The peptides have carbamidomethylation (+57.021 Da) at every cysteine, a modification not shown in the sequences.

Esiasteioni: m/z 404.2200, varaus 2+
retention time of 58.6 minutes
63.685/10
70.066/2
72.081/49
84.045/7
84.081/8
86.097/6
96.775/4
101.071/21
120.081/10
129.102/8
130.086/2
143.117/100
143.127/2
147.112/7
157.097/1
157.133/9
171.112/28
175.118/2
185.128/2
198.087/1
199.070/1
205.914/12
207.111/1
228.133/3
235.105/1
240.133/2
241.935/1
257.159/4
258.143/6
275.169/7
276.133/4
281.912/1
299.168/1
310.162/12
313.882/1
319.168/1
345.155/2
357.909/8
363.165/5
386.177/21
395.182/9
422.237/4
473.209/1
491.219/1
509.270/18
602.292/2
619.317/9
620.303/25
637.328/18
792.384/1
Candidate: AVQSFQK
Confidence in the match: very strong
Competing matches: -
Mods: none
Formula: C36H58N10O11
Explained intensity: 79%
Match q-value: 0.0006
Observed mass: 806.425 Da
Stretches of unproven order: A1-V2
Annotated peaks: 147.112 y1, 275.169 y2, 422.237 y3, 509.270 y4, 637.328 y5, 319.168 y5^2, 171.112 b2, 299.168 b3, 129.102 y1-18, 130.086 y1-17, 257.159 y2-18, 258.143 y2-17, 619.317 y5-18, 620.303 y5-17, 310.162 y5-18^2, 143.117 a2, 207.111 internal SF-28, 228.133 internal VQ, 235.105 internal SF, 276.133 internal FQ, 345.155 internal QSF-18, 363.165 internal QSF, 491.219 internal QSFQ, 72.081 Imm-V, 84.045 Imm-Q-17, 84.081 Imm-K-17, 101.071 Imm-Q, 120.081 Imm-F

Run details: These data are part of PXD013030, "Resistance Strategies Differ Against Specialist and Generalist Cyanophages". Conditions of this sample: organism: Synechococcus; treatment: cyanophage infection. The enzyme used for digestion was trypsin. Instrument used: Q Exactive. Fragmentation used: HCD.